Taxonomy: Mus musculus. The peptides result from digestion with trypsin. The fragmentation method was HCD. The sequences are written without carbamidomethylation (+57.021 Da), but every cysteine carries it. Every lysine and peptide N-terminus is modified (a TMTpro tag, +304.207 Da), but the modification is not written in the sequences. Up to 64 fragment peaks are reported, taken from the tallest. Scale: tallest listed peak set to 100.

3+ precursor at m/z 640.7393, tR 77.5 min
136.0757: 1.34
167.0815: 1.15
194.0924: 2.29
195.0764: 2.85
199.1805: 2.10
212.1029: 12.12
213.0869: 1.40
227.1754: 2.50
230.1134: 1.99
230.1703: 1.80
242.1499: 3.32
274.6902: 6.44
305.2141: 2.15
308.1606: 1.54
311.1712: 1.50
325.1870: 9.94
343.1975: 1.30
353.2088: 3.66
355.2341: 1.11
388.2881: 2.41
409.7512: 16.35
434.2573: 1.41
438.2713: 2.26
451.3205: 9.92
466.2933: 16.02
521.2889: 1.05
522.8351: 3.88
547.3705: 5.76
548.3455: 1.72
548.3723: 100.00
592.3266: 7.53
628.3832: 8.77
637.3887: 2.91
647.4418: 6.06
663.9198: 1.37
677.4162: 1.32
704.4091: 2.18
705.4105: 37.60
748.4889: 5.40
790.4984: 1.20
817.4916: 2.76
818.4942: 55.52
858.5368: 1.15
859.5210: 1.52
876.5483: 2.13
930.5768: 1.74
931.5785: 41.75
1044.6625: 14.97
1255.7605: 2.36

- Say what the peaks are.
  199.1805 internal LI-CO; 212.1029 internal QT-H2O; 227.1754 internal LI; 230.1134 internal QT; 242.1499 internal LQ; 274.6902 y2(2+); 305.2141 intact tag; 325.1870 internal LQT-H2O; 343.1975 internal LQT; 355.2341 internal LLQ; 434.2573 b1; 451.3205 y1; 521.2889 b2; 548.3723 y2; 592.3266 b3; 647.4418 y3; 677.4162 a4; 705.4105 b4; 748.4889 y4; 790.4984 a5; 818.4942 b5; 858.5368 y5-H2O; 859.5210 y5-NH3; 876.5483 y5; 931.5785 b6; 1044.6625 b7; 1255.7605 b9-H2O

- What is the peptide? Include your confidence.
  ESALILLQTVPK
Probability: 99%
Runners-up: none in contention

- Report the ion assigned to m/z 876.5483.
  At m/z 876.5483 the ion is y5, which denotes the last 5 residues (QTVPK), charge 1+.

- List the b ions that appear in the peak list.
  b1, b2, b3, b4, b5, b6 and b7.